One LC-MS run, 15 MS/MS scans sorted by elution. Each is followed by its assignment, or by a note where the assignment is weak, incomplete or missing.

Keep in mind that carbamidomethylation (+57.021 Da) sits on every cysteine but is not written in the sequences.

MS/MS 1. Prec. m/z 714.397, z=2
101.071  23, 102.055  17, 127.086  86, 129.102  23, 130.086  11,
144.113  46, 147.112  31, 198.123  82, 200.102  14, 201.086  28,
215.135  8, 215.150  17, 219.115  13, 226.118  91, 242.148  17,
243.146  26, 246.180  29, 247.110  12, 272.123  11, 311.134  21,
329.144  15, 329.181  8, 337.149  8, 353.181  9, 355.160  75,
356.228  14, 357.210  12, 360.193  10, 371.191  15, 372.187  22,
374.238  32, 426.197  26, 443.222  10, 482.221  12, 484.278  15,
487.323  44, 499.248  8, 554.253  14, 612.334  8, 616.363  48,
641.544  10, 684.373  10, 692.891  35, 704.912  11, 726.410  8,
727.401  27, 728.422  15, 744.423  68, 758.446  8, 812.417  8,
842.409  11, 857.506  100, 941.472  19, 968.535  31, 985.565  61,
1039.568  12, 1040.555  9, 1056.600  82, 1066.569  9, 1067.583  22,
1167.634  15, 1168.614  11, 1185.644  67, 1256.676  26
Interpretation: K(carb)AEAQLQELQVK
Posterior probability: 0.90
Not ruled out: none
Modified residues: carbamylation on K1
Fragment matches:
147.11,y(1)
246.18,y(2)
374.24,y(3)
487.32,y(4)
616.36,y(5)
744.42,y(6)
857.51,y(7)
985.57,y(8)
1056.60,y(9)
1185.64,y(10)
1256.68,y(11)
243.15,b(2)
372.19,b(3)
443.22,b(4)
684.37,b(6)
812.42,b(7)
941.47,b(8)
129.10,y(1)-H2O
130.09,y(1)-NH3
356.23,y(3)-H2O
357.21,y(3)-NH3
726.41,y(6)-H2O
727.40,y(6)-NH3
968.54,y(8)-NH3
484.28,y(8)-H2O^2+
1039.57,y(9)-NH3
1167.63,y(10)-H2O
1168.61,y(10)-NH3
226.12,b(2)-NH3
355.16,b(3)-NH3
426.20,b(4)-NH3
554.25,b(5)-NH3
144.11,a(1)
215.15,a(2)
200.10,int AQ
201.09,int AE
242.15,int QL
272.12,int AEA
311.13,int EAQ-H2O
329.14,int EAQ
353.18,int LQE-H2O
371.19,int LQE
499.25,int QLQE
101.07,Q immonium
102.06,E immonium

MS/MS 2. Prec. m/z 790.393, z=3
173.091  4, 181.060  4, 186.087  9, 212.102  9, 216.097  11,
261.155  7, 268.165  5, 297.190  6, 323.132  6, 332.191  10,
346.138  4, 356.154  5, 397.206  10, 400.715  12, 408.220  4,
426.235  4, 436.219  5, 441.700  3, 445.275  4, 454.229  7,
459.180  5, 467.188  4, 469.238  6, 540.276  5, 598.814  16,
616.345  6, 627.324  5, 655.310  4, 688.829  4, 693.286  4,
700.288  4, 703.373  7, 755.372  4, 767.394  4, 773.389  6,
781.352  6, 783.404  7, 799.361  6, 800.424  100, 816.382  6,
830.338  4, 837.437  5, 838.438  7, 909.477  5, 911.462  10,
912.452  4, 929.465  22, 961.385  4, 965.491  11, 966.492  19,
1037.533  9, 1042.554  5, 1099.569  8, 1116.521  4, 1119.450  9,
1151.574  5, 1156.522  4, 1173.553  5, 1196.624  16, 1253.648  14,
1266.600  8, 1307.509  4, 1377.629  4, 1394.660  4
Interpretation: SQGDASK(carb)VTAQGPGLEPSGNIANK
Posterior probability: 0.90
Not ruled out: none
Modified residues: carbamylation on K7
Fragment matches:
261.16,y(2)
332.19,y(3)
445.28,y(4)
616.35,y(6)
703.37,y(7)
800.42,y(8)
400.72,y(8)^2+
929.47,y(9)
1042.55,y(10)
1099.57,y(11)
1196.62,y(12)
598.81,y(12)^2+
1253.65,y(13)
627.32,y(13)^2+
216.10,b(2)
459.18,b(5)
816.38,b(8)
1116.52,b(11)
1173.55,b(12)
783.40,y(8)-NH3
911.46,y(9)-H2O
700.29,b(7)-NH3
799.36,b(8)-NH3
1156.52,b(12)-NH3
655.31,b(14)-H2O^2+
173.09,int TA
186.09,int QG
212.10,int GPG
268.17,int PGL
356.15,int PSGN
397.21,int PGLE
469.24,int PSGNI
540.28,int PSGNIA

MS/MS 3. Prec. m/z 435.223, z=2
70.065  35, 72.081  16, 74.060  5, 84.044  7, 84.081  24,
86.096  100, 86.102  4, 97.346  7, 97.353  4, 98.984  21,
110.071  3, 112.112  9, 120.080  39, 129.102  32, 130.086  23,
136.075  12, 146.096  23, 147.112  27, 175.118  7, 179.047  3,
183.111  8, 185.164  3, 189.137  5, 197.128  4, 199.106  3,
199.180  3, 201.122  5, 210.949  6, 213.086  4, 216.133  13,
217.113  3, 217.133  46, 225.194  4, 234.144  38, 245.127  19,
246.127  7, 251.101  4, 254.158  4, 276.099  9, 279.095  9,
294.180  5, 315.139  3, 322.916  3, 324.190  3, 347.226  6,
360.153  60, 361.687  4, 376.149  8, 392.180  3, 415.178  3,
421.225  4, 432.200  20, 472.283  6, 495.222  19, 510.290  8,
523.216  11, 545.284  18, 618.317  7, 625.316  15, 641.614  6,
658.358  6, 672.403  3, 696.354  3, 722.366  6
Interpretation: (+26)-FADYISK
Posterior probability: 0.85
Not ruled out: none of these, probability 0.15
Modified residues: an acetaldehyde adduct on the N-terminus
Fragment matches:
147.11,y(1)
234.14,y(2)
347.23,y(3)
510.29,y(4)
625.32,y(5)
696.35,y(6)
245.13,b(2)
360.15,b(3)
523.22,b(4)
129.10,y(1)-H2O
130.09,y(1)-NH3
216.13,y(2)-H2O
146.10,a(1)
217.13,a(2)
495.22,a(4)
183.11,int IS-H2O
201.12,int IS
251.10,int DY-CO
279.10,int DY
392.18,int DYI
84.08,K-NH3 immonium
86.10,L/I immonium
120.08,F immonium
136.08,Y immonium
246.13,b(2) 13C

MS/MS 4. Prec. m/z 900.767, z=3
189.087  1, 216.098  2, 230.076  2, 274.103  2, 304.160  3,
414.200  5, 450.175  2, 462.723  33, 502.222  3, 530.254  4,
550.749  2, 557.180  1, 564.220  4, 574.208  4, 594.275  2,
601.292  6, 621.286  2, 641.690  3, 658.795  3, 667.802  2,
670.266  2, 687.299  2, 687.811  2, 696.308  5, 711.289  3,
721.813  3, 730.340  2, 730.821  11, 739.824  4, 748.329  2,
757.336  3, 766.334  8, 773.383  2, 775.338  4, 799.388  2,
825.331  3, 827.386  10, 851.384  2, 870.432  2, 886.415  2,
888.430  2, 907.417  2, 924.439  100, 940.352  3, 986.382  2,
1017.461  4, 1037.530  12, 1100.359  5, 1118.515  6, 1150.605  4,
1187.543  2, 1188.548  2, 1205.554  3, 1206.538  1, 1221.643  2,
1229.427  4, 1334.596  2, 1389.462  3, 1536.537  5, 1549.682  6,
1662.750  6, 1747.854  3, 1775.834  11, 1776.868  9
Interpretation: EDTRPLSSMTSEGSALLPPEAPEER selected as M+1
Posterior probability: 0.99
Not ruled out: none
Modified residues: none
Fragment matches:
304.16,y(2)
530.25,y(4)
601.29,y(5)
730.34,y(6)
827.39,y(7)
414.20,y(7)^2+
924.44,y(8)
462.72,y(8)^2+
1037.53,y(9)
1150.61,y(10)
1221.64,y(11)
502.22,b(4)
799.39,b(7)
886.42,b(8)
1017.46,b(9)
1118.52,b(10)
1205.55,b(11)
1334.60,b(12)
667.80,b(12)^2+
696.31,b(13)^2+
739.82,b(14)^2+
1549.68,b(15)
775.34,b(15)^2+
1662.75,b(16)
1775.83,b(17)
888.43,b(17)^2+
907.42,y(8)-NH3
550.75,b(10)-H2O^2+
1187.54,b(11)-H2O
594.28,b(11)-H2O^2+
658.80,b(12)-H2O^2+
687.30,b(13)-H2O^2+
730.82,b(14)-H2O^2+
766.33,b(15)-H2O^2+
1747.85,a(17)
189.09,int TS
216.10,int GSA
274.10,int SEG
621.29,int PPEAPE
1188.55,b(11)-H2O 13C

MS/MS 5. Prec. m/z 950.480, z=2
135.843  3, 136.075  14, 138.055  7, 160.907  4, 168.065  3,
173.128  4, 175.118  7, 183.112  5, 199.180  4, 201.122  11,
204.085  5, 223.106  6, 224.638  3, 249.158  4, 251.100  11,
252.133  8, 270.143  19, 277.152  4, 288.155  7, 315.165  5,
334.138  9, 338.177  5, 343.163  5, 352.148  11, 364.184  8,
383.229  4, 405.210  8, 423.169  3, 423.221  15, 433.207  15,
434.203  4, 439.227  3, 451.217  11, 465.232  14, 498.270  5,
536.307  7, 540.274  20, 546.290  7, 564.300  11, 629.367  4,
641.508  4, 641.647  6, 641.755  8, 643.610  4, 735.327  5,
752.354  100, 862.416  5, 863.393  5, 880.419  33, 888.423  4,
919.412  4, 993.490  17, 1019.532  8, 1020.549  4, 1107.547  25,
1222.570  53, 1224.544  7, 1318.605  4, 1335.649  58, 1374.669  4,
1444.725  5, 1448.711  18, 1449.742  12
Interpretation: VTSYIIDNLQPDTTYR selected as M+1
Posterior probability: 0.99
Not ruled out: none
Modified residues: none
Fragment matches:
175.12,y(1)
338.18,y(2)
439.23,y(3)
540.27,y(4)
752.35,y(6)
880.42,y(7)
993.49,y(8)
1107.55,y(9)
1222.57,y(10)
1335.65,y(11)
1448.71,y(12)
201.12,b(2)
288.16,b(3)
451.22,b(4)
564.30,b(5)
1019.53,b(9)
735.33,y(6)-NH3
862.42,y(7)-H2O
863.39,y(7)-NH3
1318.61,y(11)-NH3
183.11,b(2)-H2O
270.14,b(3)-H2O
433.21,b(4)-H2O
546.29,b(5)-H2O
173.13,a(2)
423.22,a(4)
536.31,a(5)
223.11,int SY-CO
249.16,int YI-CO
251.10,int SY
277.15,int YI
334.14,int TSY-H2O
352.15,int TSY
364.18,int SYI
465.23,int TSYI
136.08,Y immonium

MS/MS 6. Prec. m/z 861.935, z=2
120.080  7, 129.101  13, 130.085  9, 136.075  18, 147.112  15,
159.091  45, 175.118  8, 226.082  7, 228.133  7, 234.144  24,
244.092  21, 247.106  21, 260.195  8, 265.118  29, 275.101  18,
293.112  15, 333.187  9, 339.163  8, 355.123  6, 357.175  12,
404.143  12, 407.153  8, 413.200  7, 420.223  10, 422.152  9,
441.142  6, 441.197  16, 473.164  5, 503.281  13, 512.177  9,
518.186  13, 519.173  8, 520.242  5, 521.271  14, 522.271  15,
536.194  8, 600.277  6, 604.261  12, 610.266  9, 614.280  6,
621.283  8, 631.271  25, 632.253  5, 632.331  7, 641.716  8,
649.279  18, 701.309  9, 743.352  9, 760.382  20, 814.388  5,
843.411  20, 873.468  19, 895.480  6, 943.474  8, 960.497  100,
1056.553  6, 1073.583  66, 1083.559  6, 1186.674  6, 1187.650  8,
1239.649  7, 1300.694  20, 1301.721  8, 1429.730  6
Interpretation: EYENLISLQENELK selected as M+1
Posterior probability: 0.99
Not ruled out: none
Modified residues: none
Fragment matches:
147.11,y(1)
260.20,y(2)
503.28,y(4)
632.33,y(5)
760.38,y(6)
873.47,y(7)
960.50,y(8)
1073.58,y(9)
1186.67,y(10)
1300.69,y(11)
1429.73,y(12)
293.11,b(2)
422.15,b(3)
536.19,b(4)
649.28,b(5)
129.10,y(1)-H2O
130.09,y(1)-NH3
743.35,y(6)-NH3
943.47,y(8)-NH3
1056.55,y(9)-NH3
275.10,b(2)-H2O
404.14,b(3)-H2O
518.19,b(4)-H2O
519.17,b(4)-NH3
631.27,b(5)-H2O
632.25,b(5)-NH3
265.12,a(2)
621.28,a(5)
226.08,int EN-H2O
228.13,int NL
244.09,int EN
339.16,int ENL-H2O
357.18,int ENL
407.15,int YEN
520.24,int YENL
136.08,Y immonium

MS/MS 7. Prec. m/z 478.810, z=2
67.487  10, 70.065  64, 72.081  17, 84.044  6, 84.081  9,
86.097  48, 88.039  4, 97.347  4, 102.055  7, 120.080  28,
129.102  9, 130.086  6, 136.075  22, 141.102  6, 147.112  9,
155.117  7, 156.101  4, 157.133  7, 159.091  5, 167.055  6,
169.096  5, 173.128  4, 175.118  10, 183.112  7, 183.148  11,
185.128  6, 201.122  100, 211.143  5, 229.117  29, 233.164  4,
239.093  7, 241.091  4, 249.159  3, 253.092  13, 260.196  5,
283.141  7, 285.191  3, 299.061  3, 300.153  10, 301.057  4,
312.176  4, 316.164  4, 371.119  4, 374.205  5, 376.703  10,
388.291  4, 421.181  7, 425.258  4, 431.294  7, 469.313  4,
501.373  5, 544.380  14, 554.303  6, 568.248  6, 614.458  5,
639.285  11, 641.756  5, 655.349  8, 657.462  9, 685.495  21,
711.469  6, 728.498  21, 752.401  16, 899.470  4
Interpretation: DIALLK(carb)LK
Posterior probability: 0.85
Not ruled out: none of these, probability 0.15
Modified residues: carbamylation on K6
Fragment matches:
147.11,y(1)
260.20,y(2)
431.29,y(3)
544.38,y(4)
657.46,y(5)
728.50,y(6)
229.12,b(2)
300.15,b(3)
129.10,y(1)-H2O
130.09,y(1)-NH3
711.47,y(6)-NH3
88.04,a(1)
201.12,a(2)
469.31,int ALLK(carb)
84.08,K-NH3 immonium
86.10,L/I immonium

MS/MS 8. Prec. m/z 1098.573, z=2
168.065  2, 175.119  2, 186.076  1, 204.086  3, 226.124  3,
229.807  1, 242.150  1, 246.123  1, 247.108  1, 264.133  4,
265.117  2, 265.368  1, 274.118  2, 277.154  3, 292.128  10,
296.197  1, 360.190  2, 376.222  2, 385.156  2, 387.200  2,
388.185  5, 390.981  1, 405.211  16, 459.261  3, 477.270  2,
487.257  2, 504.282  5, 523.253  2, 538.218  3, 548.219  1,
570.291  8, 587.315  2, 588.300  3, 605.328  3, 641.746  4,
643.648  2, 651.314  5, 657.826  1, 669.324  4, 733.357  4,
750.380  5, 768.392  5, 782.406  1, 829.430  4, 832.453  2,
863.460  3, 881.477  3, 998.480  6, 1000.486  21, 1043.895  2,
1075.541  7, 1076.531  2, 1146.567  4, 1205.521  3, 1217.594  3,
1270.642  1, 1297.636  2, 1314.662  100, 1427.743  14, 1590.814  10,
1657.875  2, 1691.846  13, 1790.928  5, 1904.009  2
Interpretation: QYLVTYIPAAGGETQEVTVR selected as M+1
Posterior probability: 0.99
Not ruled out: none
Modified residues: none
Fragment matches:
175.12,y(1)
832.45,y(7)
1075.54,y(10)
1146.57,y(11)
1217.59,y(12)
1314.66,y(13)
657.83,y(13)^2+
1427.74,y(14)
1590.81,y(15)
1691.85,y(16)
1790.93,y(17)
1904.01,y(18)
292.13,b(2)
405.21,b(3)
504.28,b(4)
605.33,b(5)
768.39,b(6)
881.48,b(7)
1297.64,y(13)-NH3
274.12,b(2)-H2O
387.20,b(3)-H2O
388.19,b(3)-NH3
487.26,b(4)-NH3
587.32,b(5)-H2O
588.30,b(5)-NH3
750.38,b(6)-H2O
863.46,b(7)-H2O
264.13,a(2)
247.11,int TY-H2O
265.12,int TY
277.15,int YL
376.22,int YLV
477.27,int YLVT

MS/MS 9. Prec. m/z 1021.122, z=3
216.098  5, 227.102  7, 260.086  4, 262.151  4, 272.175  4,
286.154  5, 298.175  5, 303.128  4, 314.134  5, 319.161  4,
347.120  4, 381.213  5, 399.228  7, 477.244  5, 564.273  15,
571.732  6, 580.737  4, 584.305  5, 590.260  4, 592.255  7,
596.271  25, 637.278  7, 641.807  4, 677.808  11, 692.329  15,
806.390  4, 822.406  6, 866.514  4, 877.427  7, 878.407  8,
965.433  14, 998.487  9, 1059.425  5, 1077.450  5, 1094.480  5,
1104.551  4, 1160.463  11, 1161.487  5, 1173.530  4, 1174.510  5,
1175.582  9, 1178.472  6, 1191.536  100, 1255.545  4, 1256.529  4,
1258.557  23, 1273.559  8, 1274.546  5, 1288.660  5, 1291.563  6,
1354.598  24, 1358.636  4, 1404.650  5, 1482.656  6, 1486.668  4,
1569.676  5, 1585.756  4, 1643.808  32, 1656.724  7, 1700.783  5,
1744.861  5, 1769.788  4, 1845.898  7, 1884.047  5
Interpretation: SGDSLDSADQTTILSSQYPESWQSSQSR selected as M+1
Posterior probability: 0.90
Not ruled out: none
Modified residues: none
Fragment matches:
262.15,y(2)
477.24,y(4)
564.27,y(5)
692.33,y(6)
878.41,y(7)
965.43,y(8)
1094.48,y(9)
1191.54,y(10)
596.27,y(10)^2+
1354.60,y(11)
677.81,y(11)^2+
1482.66,y(12)
1569.68,y(13)
1656.72,y(14)
1769.79,y(15)
260.09,b(3)
347.12,b(4)
1178.47,b(12)
1291.56,b(13)
1404.65,b(14)
1173.53,y(10)-H2O
1174.51,y(10)-NH3
1059.43,b(11)-H2O
1160.46,b(12)-H2O
1273.56,b(13)-H2O
1274.55,b(13)-NH3
216.10,int SQ
227.10,int PE
303.13,int SSQ
314.13,int PES

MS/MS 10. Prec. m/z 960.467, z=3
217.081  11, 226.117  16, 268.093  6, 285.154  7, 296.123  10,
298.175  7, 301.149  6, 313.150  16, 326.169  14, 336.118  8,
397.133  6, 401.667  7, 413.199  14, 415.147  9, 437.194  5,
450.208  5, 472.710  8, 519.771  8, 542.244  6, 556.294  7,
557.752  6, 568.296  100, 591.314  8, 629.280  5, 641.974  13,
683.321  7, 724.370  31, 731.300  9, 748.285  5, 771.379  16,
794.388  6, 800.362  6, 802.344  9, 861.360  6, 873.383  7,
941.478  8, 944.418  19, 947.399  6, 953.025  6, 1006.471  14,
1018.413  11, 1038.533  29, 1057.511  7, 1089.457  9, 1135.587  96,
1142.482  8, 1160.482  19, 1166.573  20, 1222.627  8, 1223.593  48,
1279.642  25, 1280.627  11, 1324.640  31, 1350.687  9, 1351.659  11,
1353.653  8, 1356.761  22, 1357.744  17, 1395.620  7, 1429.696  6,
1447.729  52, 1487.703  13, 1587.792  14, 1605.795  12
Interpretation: DTPVESSCAAAAIGTPAGSPPGITNSFFR selected as M+1
Posterior probability: 0.90
Not ruled out: none
Modified residues: only the fixed ones
Fragment matches:
556.29,y(4)
771.38,y(6)
941.48,y(8)
1038.53,y(9)
519.77,y(9)^2+
1135.59,y(10)
568.30,y(10)^2+
1222.63,y(11)
1279.64,y(12)
1350.69,y(13)
1447.73,y(14)
724.37,y(14)^2+
1605.80,y(16)
217.08,b(2)
413.20,b(4)
542.24,b(5)
629.28,b(6)
1018.41,b(10)
1089.46,b(11)
1160.48,b(12)
1587.79,y(16)-H2O
794.39,y(16)-H2O^2+
296.12,b(3)-H2O
1142.48,b(12)-H2O
226.12,int PAG
285.15,int AAAA
298.18,int TPV
313.15,int PAGS
326.17,int PVE

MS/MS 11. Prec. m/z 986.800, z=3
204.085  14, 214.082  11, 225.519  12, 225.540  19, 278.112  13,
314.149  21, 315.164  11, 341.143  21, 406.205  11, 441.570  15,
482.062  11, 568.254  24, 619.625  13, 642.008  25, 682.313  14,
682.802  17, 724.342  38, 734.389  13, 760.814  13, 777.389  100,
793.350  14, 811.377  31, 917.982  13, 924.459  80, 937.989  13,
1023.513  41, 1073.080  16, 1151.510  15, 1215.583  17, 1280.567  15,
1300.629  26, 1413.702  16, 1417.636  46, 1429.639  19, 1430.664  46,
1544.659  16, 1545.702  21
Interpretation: AMHDIGVSPDQETYINYVFPSFNNAK selected as M+1
Posterior probability: 0.90
Not ruled out: none
Modified residues: none
Fragment matches:
777.39,y(7)
924.46,y(8)
1023.51,y(9)
1300.63,y(11)
1413.70,y(12)
568.25,b(5)
724.34,b(7)
811.38,b(8)
1151.51,b(11)
1280.57,b(12)
1544.66,b(14)
315.16,y(3)-NH3
682.80,b(13)-NH3^2+
278.11,int NY
341.14,int PDQ

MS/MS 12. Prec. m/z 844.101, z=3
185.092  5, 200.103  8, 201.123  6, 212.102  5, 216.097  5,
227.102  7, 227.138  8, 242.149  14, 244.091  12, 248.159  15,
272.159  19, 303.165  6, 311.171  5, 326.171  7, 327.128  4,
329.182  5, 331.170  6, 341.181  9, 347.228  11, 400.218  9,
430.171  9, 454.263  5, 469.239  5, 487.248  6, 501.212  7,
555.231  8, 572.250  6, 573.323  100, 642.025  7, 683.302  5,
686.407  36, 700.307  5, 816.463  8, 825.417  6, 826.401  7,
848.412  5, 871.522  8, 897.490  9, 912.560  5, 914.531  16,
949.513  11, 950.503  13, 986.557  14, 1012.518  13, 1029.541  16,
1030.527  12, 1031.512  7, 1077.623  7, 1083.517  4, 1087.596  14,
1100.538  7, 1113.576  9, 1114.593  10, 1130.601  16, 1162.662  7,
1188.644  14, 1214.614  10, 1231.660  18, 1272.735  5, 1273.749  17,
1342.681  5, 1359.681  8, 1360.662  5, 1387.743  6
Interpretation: SALQSINEWAAQTTDGK(carb)LPEVTK
Posterior probability: 0.90
Not ruled out: none
Modified residues: carbamylation on K17
Fragment matches:
248.16,y(2)
347.23,y(3)
573.32,y(5)
686.41,y(6)
914.53,y(8)
1029.54,y(9)
1130.60,y(10)
1231.66,y(11)
272.16,b(3)
400.22,b(4)
487.25,b(5)
1100.54,b(10)
897.49,y(8)-NH3
1012.52,y(9)-NH3
1113.58,y(10)-NH3
1214.61,y(11)-NH3
1342.68,y(12)-NH3
469.24,b(5)-H2O
825.42,b(8)-H2O
826.40,b(8)-NH3
1083.52,b(10)-NH3
200.10,int AQ
201.12,int SI
216.10,int QS
227.10,int PE
242.15,int LQ
244.09,int NE
311.17,int LQS-H2O
326.17,int PEV
329.18,int LQS
430.17,int NEW
501.21,int NEWA

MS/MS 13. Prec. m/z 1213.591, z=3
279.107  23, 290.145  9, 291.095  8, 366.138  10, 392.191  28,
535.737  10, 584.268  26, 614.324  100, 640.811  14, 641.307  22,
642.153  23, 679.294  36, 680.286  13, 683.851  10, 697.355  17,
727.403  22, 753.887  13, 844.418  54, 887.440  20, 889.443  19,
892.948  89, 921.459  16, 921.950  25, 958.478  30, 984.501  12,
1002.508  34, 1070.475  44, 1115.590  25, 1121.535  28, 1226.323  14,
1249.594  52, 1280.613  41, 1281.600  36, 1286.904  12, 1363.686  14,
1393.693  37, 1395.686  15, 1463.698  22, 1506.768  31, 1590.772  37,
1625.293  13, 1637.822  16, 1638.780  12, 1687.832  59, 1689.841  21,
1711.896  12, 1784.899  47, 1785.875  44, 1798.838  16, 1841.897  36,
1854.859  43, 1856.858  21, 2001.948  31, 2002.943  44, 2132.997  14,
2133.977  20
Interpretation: (+26)-DHLPPPEEEPLILMCGPPPMIQYACLPNLDR
Posterior probability: 0.65
Not ruled out: none of these, probability 0.35
Fragment matches:
290.15,y(2)
614.32,y(5)
727.40,y(6)
887.44,y(7)
958.48,y(8)
1121.54,y(9)
1249.59,y(10)
1590.77,y(13)
1687.83,y(14)
844.42,y(14)^2+
1784.90,y(15)
892.95,y(15)^2+
1841.90,y(16)
921.46,y(16)^2+
2001.95,y(17)
2133.00,y(18)
279.11,b(2)
392.19,b(3)
1070.48,b(9)
535.74,b(9)^2+
584.27,b(10)^2+
1280.61,b(11)
640.81,b(11)^2+
1393.69,b(12)
697.36,b(12)^2+
1506.77,b(13)
753.89,b(13)^2+
1637.82,b(14)
1854.86,b(16)
679.29,int PPPEEE
2002.94,y(17) 13C

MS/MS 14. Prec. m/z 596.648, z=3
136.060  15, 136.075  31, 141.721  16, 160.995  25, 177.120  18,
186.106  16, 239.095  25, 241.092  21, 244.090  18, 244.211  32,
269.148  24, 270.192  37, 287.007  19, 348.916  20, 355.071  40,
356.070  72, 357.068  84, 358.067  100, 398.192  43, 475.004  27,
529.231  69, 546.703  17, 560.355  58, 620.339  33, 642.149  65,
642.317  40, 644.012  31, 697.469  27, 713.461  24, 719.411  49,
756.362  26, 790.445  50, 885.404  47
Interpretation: (+26)-LEEMINELAVAMTAVK
Posterior probability: 0.90
Not ruled out: none
Modified residues: an acetaldehyde adduct on the N-terminus
Fragment matches:
620.34,y(6)
719.41,y(7)
790.45,y(8)
269.15,b(2)
398.19,b(3)
529.23,b(4)
642.32,b(5)
756.36,b(6)
885.40,b(7)

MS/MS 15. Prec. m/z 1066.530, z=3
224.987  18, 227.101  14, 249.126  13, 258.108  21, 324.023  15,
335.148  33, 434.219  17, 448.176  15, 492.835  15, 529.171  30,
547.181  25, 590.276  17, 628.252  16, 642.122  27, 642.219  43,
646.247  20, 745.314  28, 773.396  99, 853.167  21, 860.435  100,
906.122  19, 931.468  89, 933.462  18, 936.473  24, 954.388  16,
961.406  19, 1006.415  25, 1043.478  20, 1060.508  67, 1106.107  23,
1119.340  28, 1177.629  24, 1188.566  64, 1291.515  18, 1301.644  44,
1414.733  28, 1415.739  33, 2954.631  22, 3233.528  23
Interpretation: ECQEVVDTYGSSILSILLQEASPELVCR selected as M+2
Posterior probability: 0.90
Not ruled out: none
Modified residues: only the fixed ones
Fragment matches:
335.15,y(2)
434.22,y(3)
773.40,y(6)
860.44,y(7)
931.47,y(8)
1060.51,y(9)
1188.57,y(10)
1301.64,y(11)
1414.73,y(12)
547.18,b(4)
646.25,b(5)
745.31,b(6)
961.41,b(8)
1043.48,y(9)-NH3
529.17,b(4)-H2O
227.10,int PE
258.11,int QE
1415.74,y(12) 13C

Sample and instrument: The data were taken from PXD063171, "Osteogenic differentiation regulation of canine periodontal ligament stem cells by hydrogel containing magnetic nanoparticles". Species sampled: Canis lupus lupus. Conditions of this sample: material: periodontal ligament stem cells. The peptides come from proteins digested with trypsin. The mass spectrometer used for acquisition was Q Exactive.